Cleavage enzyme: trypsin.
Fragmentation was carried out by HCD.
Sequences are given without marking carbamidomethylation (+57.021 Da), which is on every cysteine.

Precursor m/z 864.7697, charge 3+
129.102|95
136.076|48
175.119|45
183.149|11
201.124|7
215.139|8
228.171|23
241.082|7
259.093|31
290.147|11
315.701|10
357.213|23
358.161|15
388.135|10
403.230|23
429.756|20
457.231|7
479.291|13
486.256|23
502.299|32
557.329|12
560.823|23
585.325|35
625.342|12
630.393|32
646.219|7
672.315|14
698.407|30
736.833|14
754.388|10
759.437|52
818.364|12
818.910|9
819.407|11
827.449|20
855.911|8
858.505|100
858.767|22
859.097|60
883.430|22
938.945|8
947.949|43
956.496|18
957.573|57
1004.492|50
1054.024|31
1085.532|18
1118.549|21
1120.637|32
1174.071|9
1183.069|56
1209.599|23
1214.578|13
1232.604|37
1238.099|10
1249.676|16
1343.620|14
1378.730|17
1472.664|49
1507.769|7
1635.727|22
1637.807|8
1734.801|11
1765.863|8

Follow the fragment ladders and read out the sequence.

For precursor m/z 864.7697 and charge 3+: neutral mass 2591.287 Da.

Reading the y ions from the C-terminus, with water plus a proton (19.018) as the start:
y1 175.119: +156.101 = R
y2 290.147: +115.028 = D
y3 403.230: +113.083 = L/I
y4 502.299: +99.069 = V
y5 630.393: +128.094 = K
y6 759.437: +129.044 = E
y7 858.505: +99.068 = V
y8 957.573: +99.068 = V
y9 1120.637: +163.064 = Y
y10 1249.676: +129.039 = E
y11 1378.730: +129.054 = E
y12 1507.769: +129.039 = E
y14 1765.863: +258.094 = possibly E + E
How far from the last y ion to MH+? 826.43 = residues left unassigned

b ladder as read from the N-terminus, with a proton (1.007) as the base:
b2 228.171: +227.164 = perhaps K + V (order unknown)
b3 357.213: +129.042 = E
b4 486.256: +129.043 = E
b5 585.325: +99.069 = V
b6 698.407: +113.082 = L/I
b7 827.449: +129.042 = E
b8 956.496: +129.047 = E
b9 1085.532: +129.036 = E
b10 1214.578: +129.046 = E
b11 1343.620: +129.042 = E
b12 1472.664: +129.044 = E
b13 1635.727: +163.063 = Y
b14 1734.801: +99.074 = V

The steps fix <gap 227.164>EEVLEEEEEEYVVEKVLDR, where a mass stands for residues that they leave open. L is written for L/I.

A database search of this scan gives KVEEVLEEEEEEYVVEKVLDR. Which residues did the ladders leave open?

227.164 = KV (calculated 227.163)
The peptide's calculated mass is 2591.285 Da.

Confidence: 0.99
Identified fragments:
ion	m/z
immonium Y	136.076
y1	175.119
b2	228.171
internal EE-18	241.082
internal EE	259.093
y2	290.147
y5(2+)	315.701
b3	357.213
internal VEE	358.161
internal EEE	388.135
y3	403.230
y7(2+)	429.756
internal VEEV	457.231
y8(2+)	479.291
b4	486.256
y4	502.299
a5	557.329
y9(2+)	560.823
b5	585.325
y10(2+)	625.342
y5	630.393
b11(2+)	672.315
b6	698.407
b12(2+)	736.833
y12(2+)	754.388
y6	759.437
b13(2+)	818.364
y13(2+)	818.910
y13(2+) isotope	819.407
b7	827.449
y7	858.505
p-18(3+)	858.767
p-17(3+)	859.097
y14(2+)	883.430
y15-18(2+)	938.945
y15(2+)	947.949
b8	956.496
y8	957.573
y16(2+)	1004.492
y17(2+)	1054.024
b9	1085.532
y18(2+)	1118.549
y9	1120.637
y19-18(2+)	1174.071
y19(2+)	1183.069
b20(2+)	1209.599
b10	1214.578
y20(2+)	1232.604
y10	1249.676
b11	1343.620
y11	1378.730
b12	1472.664
y12	1507.769
b13	1635.727
b14	1734.801
y14	1765.863